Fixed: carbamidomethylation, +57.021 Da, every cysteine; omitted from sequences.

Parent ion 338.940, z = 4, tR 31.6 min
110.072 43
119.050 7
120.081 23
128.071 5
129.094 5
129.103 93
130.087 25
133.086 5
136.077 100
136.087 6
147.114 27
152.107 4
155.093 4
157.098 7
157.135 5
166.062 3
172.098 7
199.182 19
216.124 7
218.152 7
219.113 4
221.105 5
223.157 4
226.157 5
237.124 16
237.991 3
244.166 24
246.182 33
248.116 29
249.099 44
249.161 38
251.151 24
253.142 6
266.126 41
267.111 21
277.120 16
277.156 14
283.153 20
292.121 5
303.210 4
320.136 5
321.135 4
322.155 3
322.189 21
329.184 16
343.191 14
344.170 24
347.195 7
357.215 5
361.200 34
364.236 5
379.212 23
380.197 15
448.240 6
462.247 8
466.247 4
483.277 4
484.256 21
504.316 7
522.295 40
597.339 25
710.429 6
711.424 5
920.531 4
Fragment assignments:
147.11 y1
218.15 y2
347.20 y3
484.26 y4
597.34 y5
710.43 y6
266.13 b2
379.21 b3
129.10 y1-H2O
130.09 y1-NH3
329.18 y3-H2O
466.25 y4-H2O
248.12 b2-H2O
249.10 b2-NH3
361.20 b3-H2O
462.25 b4-H2O
223.16 int. IH-CO
249.16 int. YL-CO
251.15 int. IH
267.11 int. HQ(+0.98)
277.16 int. YL
364.24 int. LIH
380.20 int. IHQ(+0.98)
110.07 Imm-H
136.08 Imm-Y
Top candidate: HQITYLIHQ(+0.98)AK
ID confidence: 0.99
Mods: deamidation on Q9
Explained intensity: 63%
Order taken from the database: H1-Q2, T4-Y5

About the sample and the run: Source organism: Homo sapiens. enzyme=trypsin. How were the ions fragmented? By HCD.